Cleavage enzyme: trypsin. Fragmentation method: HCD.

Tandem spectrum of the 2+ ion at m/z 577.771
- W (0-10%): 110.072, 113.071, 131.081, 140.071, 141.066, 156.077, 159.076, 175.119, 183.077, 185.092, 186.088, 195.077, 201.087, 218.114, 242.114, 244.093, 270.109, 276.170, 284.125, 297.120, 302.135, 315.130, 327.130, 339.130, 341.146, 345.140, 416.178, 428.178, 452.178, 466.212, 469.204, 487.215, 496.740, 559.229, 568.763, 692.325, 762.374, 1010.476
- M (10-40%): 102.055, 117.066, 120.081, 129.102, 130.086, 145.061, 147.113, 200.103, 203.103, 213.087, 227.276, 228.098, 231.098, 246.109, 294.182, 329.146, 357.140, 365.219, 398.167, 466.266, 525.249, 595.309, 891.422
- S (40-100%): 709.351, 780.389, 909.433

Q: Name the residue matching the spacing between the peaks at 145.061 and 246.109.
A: The gap equals 101.048 and corresponds to threonine (T), which has a residue mass of 101.048.

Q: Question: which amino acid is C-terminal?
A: Lysine, symbol K.

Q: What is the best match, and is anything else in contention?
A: SGTEANETAFK (secure)

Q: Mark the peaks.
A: 780.389 [y7] | 709.351 [y6] | 909.433 [y8] | 294.182 [y2] | 147.113 [y1] | 466.266 [y4] | 228.098 [b3-H2O] | 129.102 [y1-H2O] | 145.061 [b2] | 365.219 [y3] | 246.109 [b3] | 525.249 [y10-H2O²⁺] | 231.098 [int TE] | 130.086 [y1-NH3] | 203.103 [int TE-CO] | 357.140 [b4-H2O] | 213.087 [int TE-H2O] | 891.422 [y8-H2O] | 120.081 [F immonium] | 595.309 [y5] | 117.066 [a2] | 102.055 [E immonium] | 416.178 [int TEAN] | 496.740 [y9-H2O²⁺] | 1010.476 [y9] | 244.093 [int NE] | 568.763 [precursor-H2O²⁺] | 159.076 [int GT] | 201.087 [int EA] | 428.178 [b5-H2O] | 141.066 [int GT-H2O] | 327.130 [int NET-H2O] | 284.125 [int TEA-H2O] | 315.130 [int EAN] | 218.114 [a3] | 302.135 [int TEA] | 692.325 [y6-NH3] | 131.081 [int GT-CO] | 297.120 [int EAN-H2O] | 186.088 [int AN] | 183.077 [int EA-H2O] | 276.170 [y2-H2O] | 762.374 [y7-H2O] | 345.140 [int NET]

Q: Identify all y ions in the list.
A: y1, y2, y3, y4, y5, y6, y7, y8 and y9.